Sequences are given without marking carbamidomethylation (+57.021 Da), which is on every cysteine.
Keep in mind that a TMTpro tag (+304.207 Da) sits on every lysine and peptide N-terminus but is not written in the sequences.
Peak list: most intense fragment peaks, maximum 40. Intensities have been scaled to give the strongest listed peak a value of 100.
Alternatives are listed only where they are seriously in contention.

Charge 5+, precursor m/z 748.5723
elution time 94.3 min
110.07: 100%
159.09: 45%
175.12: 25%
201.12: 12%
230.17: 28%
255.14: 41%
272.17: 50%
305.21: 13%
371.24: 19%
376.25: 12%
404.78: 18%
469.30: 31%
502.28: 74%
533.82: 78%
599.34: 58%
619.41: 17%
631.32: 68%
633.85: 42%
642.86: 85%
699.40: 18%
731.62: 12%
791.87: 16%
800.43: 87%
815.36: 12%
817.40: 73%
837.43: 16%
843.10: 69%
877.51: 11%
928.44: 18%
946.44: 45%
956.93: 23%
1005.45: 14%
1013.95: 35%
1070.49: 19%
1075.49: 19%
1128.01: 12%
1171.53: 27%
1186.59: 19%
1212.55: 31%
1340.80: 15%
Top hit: AKEEMSLSDLNSQDRVDHEEWEMVPR
ID confidence: confident, 99%
Mods: only the fixed ones; Matched intensity: 91%; Backbone bonds with an ion: 21 of 25; Protein: Starch-binding domain-containing protein 1 (STBD1, O95210); Location: 183-208; Taxon: Homo sapiens
Assigned peaks:
110.07: imm(H)
159.09: imm(W)
175.12: y1
201.12: internal SL
255.14: y2-NH3
272.17: y2
305.21: whole tag
371.24: y3
376.25: b1
404.78: b2²⁺
469.30: b3²⁺
502.28: y4
533.82: b4²⁺
599.34: b5²⁺
631.32: y5
633.85: b6-H2O²⁺
642.86: b6²⁺
699.40: b7²⁺
791.87: y12²⁺
800.43: b9²⁺
817.40: y6
843.10: b17³⁺
928.44: y7-H2O
946.44: y7
956.93: y15²⁺
1005.45: y16-NH3²⁺
1013.95: y16²⁺
1070.49: y17²⁺
1075.49: y8
1128.01: y18²⁺
1171.53: y19²⁺
1212.55: y9

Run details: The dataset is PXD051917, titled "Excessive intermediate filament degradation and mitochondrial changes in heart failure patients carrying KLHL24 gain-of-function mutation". Source species: Homo sapiens. Proteins were digested with trypsin. For these measurements the instrument was Orbitrap Exploris 480 and fragmentation was done by HCD.